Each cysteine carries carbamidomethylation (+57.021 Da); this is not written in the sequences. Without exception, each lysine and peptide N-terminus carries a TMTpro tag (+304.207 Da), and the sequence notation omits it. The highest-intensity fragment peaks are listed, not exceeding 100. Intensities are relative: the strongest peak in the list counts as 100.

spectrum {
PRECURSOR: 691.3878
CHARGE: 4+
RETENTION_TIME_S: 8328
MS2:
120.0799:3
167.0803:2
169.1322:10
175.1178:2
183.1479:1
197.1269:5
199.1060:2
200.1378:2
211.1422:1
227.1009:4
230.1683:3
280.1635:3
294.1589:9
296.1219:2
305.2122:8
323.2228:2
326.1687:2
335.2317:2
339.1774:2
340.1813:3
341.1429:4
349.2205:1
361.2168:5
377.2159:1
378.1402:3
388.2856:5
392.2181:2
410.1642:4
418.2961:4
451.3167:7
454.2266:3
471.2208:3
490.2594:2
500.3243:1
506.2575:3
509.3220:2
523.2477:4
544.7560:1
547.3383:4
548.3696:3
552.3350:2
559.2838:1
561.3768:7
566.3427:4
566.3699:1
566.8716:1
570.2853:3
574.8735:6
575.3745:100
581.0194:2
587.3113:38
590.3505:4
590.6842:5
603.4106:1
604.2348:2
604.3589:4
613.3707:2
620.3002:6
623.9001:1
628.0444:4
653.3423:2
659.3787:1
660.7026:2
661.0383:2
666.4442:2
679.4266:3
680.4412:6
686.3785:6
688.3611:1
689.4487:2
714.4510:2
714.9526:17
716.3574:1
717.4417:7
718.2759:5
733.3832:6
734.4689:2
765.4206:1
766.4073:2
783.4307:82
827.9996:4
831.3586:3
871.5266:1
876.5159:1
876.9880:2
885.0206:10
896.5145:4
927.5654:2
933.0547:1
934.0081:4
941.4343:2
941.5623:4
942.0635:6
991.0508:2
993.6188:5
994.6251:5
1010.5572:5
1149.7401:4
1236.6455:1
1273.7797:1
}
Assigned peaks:
mz,ion
175.12,y1 +R
361.22,y3 +VS
490.26,y4 +E
587.31,y5 +P
294.16,y5++
686.38,y6 +V
783.43,y7 +P
392.22,y7++
896.51,y8 +L
1010.56,y9 +N
1236.65,y11 +PE
418.30,b1 +L
547.34,b2 +E
604.36,b3 +G
717.44,b4 +L
1149.74,b5 +K
575.37,b5++
623.90,b6++ +P
680.44,b7++ +L
876.99,b10++ +S[Phospho]PE
934.01,b11++ +N
570.29,y5-NH3
765.42,y7-H2O
766.41,y7-NH3
653.34,y12-H3PO4++
566.37,b5-H2O++
714.95,b8-H3PO4++
828.00,b10-H3PO4++
885.02,b11-H3PO4++
941.56,b12-H3PO4++
689.45,a4
169.13,int PV-CO
183.15,int PL-CO
197.13,int PV
199.11,int PE-CO
211.14,int PL
227.10,int PE
326.17,int VPE
341.14,int PEN
378.14,int PLS[Phospho]
454.23,int PENL
603.41,int GLK
604.23,int PLS[Phospho]PE
718.28,int PLS[Phospho]PEN
305.21,cleaved tag
566.87,b5-H2O++ M+1
942.06,b12-H3PO4++ M+1
Plausible peptides: {"LEGLKPLS[Phospho]PENLPVPEVSR": 0.99}
Mods: phosphorylation on S8; Elemental formula: C109[13C]14H207N26[15N]4O38P; Monoisotopic mass: 2761.5276 Da; Error: -2.0 ppm; Matched intensity: 73%; Bonds covered: 16 of 18; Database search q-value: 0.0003

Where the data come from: Sample conditions: fraction: 6. Proteins were cut into peptides with trypsin. Which fragmentation method? HCD.